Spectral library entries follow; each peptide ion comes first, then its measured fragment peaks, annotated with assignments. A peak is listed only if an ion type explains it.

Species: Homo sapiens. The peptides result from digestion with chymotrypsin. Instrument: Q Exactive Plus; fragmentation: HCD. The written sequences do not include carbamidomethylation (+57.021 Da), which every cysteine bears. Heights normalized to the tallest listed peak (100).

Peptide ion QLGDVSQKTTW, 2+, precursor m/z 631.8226
(101.071, 18) [a1]
(159.091, 25) [immonium W]
(173.056, 8) [int(GD)]
(187.108, 11) [int(VS)]
(203.102, 11) [int(TT)]
(205.097, 67) [y1]
(214.155, 100) [a2]
(216.098, 19) [int(SQ)]
(224.139, 23) [b2-H2O]
(225.123, 35) [b2-NH3]
(242.150, 27) [b2]
(257.160, 8) [int(QK)]
(272.124, 8) [int(GDV)]
(282.144, 13) [b3-NH3]
(288.134, 6) [y2-H2O]
(306.144, 50) [y2]
(344.193, 16) [int(SQK)]
(359.156, 6) [int(GDVS)]
(396.187, 30) [b4-H2O]
(397.171, 71) [b4-NH3]
(445.241, 16) [int(SQKT)]
(470.246, 9) [b9-H2O++]
(495.256, 15) [b5-H2O]
(496.242, 14) [b5-NH3]
(520.771, 11) [b10-H2O++]
(535.287, 36) [y4]
(582.287, 8) [b6-H2O]
(583.271, 7) [b6-NH3]
(622.817, 66) [p-H2O++]
(646.322, 8) [y5-NH3]
(663.349, 14) [y5]
(710.345, 16) [b7-H2O]
(732.364, 7) [y6-H2O]
(750.377, 56) [y6]
(838.440, 16) [b8-H2O]
(849.448, 18) [y7]
(940.468, 12) [b9-NH3]
(1021.492, 38) [y9]
(1041.510, 7) [b10-NH3]
ID confidence: 99%

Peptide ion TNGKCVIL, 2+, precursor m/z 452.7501
(132.102, 73) [y1]
(188.103, 6) [a2]
(199.072, 6) [b2-NH3]
(216.098, 32) [b2]
(245.186, 23) [y2]
(384.186, 14) [b4-NH3]
(401.213, 6) [b4]
(544.215, 11) [b5-NH3]
(561.241, 30) [b5]
(632.319, 9) [a6]
(642.297, 15) [b6-H2O]
(643.289, 37) [b6-NH3]
(660.313, 100) [b6]
(689.395, 9) [y6]
(756.369, 7) [b7-NH3]
(773.397, 16) [b7]
ID confidence: 99%

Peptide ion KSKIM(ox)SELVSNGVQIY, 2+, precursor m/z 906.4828
(101.071, 28) [immonium Q]
(136.076, 14) [immonium Y]
(182.081, 59) [y1]
(216.133, 10) [b2]
(259.103, 17) [int(SNG)]
(271.140, 14) [int(NGV)]
(285.156, 28) [int(GVQ)]
(295.165, 28) [y2]
(358.171, 14) [int(VSNG)]
(364.117, 7) [int(M(ox)SE)]
(398.239, 18) [int(GVQI)]
(405.213, 39) [y3-H2O]
(406.199, 9) [y3-NH3]
(423.222, 23) [y3]
(429.234, 21) [int(SELV)]
(457.312, 10) [b4]
(604.344, 11) [b5]
(617.326, 8) [b11++]
(636.832, 8) [b12-H2O++]
(637.330, 19) [b12-NH3++]
(645.839, 51) [b12++]
(686.367, 12) [b13-H2O++]
(686.861, 19) [b13-NH3++]
(691.377, 11) [b6]
(695.372, 39) [b13++]
(750.401, 25) [b14-H2O++]
(750.890, 32) [b14-NH3++]
(759.404, 100) [b14++]
(806.937, 9) [b15-H2O++]
(807.430, 15) [b15-NH3++]
(815.943, 41) [b15++]
(820.417, 16) [b7]
(869.502, 9) [b8-CH4SO]
(933.504, 21) [b8]
(1032.571, 59) [b9]
(1119.588, 15) [b10]
(1226.664, 8) [b12-CH4SO]
(1233.631, 14) [b11]
(1290.661, 16) [b12]
(1325.735, 25) [b13-CH4SO]
(1372.697, 9) [b13-NH3]
(1389.738, 48) [b13]
(1453.793, 8) [b14-CH4SO]
(1517.781, 12) [b14]
ID confidence: 99%

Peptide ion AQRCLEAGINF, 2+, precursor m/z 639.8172
(101.072, 7) [immonium Q]
(102.055, 7) [immonium E]
(120.081, 100) [immonium F]
(166.086, 44) [y1]
(183.076, 9) [b2-NH3]
(200.103, 19) [b2]
(242.150, 6) [int(AGI)]
(262.119, 9) [y2-H2O]
(263.103, 42) [y2-NH3]
(280.129, 46) [y2]
(285.156, 7) [int(GIN)]
(430.221, 5) [int(RCL)]
(443.713, 11) [b8++]
(601.328, 6) [a5]
(629.319, 8) [b5]
(730.365, 5) [a6]
(758.362, 37) [b6]
(801.403, 7) [a7]
(829.398, 26) [b7]
(886.420, 85) [b8]
(971.509, 63) [a9]
(999.504, 50) [b9]
(1079.537, 7) [y9]
(1113.554, 9) [b10]
ID confidence: 99%

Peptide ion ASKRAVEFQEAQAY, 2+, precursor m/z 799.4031
(101.071, 48) [immonium Q]
(102.056, 10) [immonium E]
(120.081, 26) [immonium F]
(136.076, 42) [immonium Y]
(159.076, 10) [b2]
(172.108, 13) [int(AQ-CO)]
(182.081, 66) [y1]
(183.077, 17) [int(EA-H2O)]
(200.103, 68) [int(AQ)]
(201.087, 10) [int(EA)]
(253.118, 24) [y2]
(258.109, 14) [int(QE)]
(271.140, 14) [int(AQA)]
(276.134, 30) [int(FQ)]
(311.135, 20) [int(QEA-H2O)]
(329.144, 26) [int(QEA)]
(363.165, 30) [y3-H2O]
(364.149, 10) [y3-NH3]
(381.177, 16) [y3]
(387.166, 12) [int(EFQ-H2O)]
(405.178, 13) [int(EFQ)]
(435.184, 11) [y4-NH3]
(443.271, 9) [b4]
(500.764, 13) [b9-NH3++]
(509.276, 25) [b9++]
(514.317, 9) [b5]
(564.790, 13) [b10-H2O++]
(565.289, 15) [b10-NH3++]
(573.799, 59) [b10++]
(585.382, 14) [a6]
(600.310, 24) [b11-H2O++]
(609.318, 100) [b11++]
(613.379, 27) [b6]
(647.309, 9) [y11-H2O++]
(664.342, 27) [b12-H2O++]
(664.836, 39) [b12-NH3++]
(673.346, 78) [b12++]
(699.861, 20) [b13-H2O++]
(708.864, 57) [b13++]
(742.419, 60) [b7]
(790.892, 21) [p-NH3++]
(889.485, 44) [b8]
(1017.548, 50) [b9]
(1146.593, 54) [b10]
(1217.631, 75) [b11]
(1345.695, 24) [b12]
ID confidence: 99%

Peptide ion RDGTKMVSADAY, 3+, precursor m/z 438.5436
(104.053, 6) [immonium M]
(131.081, 11) [int(GT-CO)]
(136.076, 100) [immonium Y]
(141.066, 2) [int(GT-H2O)]
(159.076, 11) [int(GT)]
(159.113, 2) [int(VS-CO)]
(169.097, 2) [int(VS-H2O)]
(182.081, 66) [y1]
(187.071, 2) [int(AD)]
(187.107, 3) [int(VS)]
(203.121, 5) [int(MV-CO)]
(231.116, 3) [int(MV)]
(253.117, 6) [y2]
(272.135, 26) [b2]
(274.103, 7) [int(DGT)]
(336.167, 6) [b6-H2O++]
(345.175, 3) [b6++]
(394.709, 6) [b7++]
(402.212, 3) [a4]
(429.218, 7) [b8-H2O++]
(430.203, 4) [b4]
(464.735, 5) [b9-H2O++]
(473.742, 10) [b9++]
(522.251, 3) [b10-H2O++]
(531.251, 16) [b10++]
(558.300, 7) [b5]
(566.774, 2) [b11++]
(671.325, 2) [b6-H2O]
(689.341, 4) [b6]
(788.402, 4) [b7]
ID confidence: 99%